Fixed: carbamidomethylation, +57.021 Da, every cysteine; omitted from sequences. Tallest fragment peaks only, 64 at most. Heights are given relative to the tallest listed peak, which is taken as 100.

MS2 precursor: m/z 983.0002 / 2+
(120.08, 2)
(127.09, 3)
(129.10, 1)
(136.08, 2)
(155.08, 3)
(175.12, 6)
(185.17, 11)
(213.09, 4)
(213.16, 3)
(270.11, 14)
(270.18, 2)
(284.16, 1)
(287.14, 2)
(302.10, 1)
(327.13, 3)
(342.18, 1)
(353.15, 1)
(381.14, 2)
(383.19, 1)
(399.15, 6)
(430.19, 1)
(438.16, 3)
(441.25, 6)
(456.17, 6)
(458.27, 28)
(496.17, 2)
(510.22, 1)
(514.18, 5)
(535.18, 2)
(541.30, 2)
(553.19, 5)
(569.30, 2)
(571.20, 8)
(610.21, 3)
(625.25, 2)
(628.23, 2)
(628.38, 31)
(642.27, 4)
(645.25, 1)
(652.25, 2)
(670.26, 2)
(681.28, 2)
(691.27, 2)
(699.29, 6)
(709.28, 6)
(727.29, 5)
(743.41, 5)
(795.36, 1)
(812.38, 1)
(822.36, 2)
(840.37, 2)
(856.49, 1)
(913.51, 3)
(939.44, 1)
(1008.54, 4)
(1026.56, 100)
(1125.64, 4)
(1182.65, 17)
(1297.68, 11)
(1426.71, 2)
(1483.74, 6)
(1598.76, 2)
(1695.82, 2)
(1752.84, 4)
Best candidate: VIGPDGEDGVP[Oxidation]GLDGIP[Oxidation]GLR
Est. probability: 75%
Marked peaks:
- y10, 1026.56
- y6, 628.38
- y4, 458.27
- y12, 1182.65
- int. GPD, 270.11
- y13, 1297.68
- a2, 185.17
- int. PDGEDG, 571.20
- y15, 1483.74
- y1, 175.12
- y4-NH3, 441.25
- int. PDGE, 399.15
- y7, 743.41
- int. PDGED, 514.18
- y11, 1125.64
- int. PD, 213.09
- y18, 1752.84
- y10-H2O, 1008.54
- y9, 913.51
- b2, 213.16
- int. GP-CO, 127.09
- int. GP, 155.08
- int. GPDG, 327.13
- y14, 1426.71
- b9, 840.37
- y16, 1598.76
- y17, 1695.82
- b9-H2O, 822.36
- int. P[Oxidation]GLDGI, 569.30
- b3, 270.18
- b10, 939.44
- int. P[Oxidation]GL, 284.16
- a9, 812.38
- int. IGPD, 383.19
- int. DGE, 302.10
- y8, 856.49

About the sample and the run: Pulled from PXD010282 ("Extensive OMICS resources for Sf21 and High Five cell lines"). Species in the dataset: Spodoptera frugiperda and Trichoplusia ni. Recorded for this sample: strain: Sf21; material: cells; extract: tryptic peptides, high pH reversed-phase prefractionated; method: MaxQuant Andromeda peak list, HCD FTMS. Digestion enzyme: trypsin. Where isotope peaks gave a fragment's charge, it was converted to its singly charged m/z.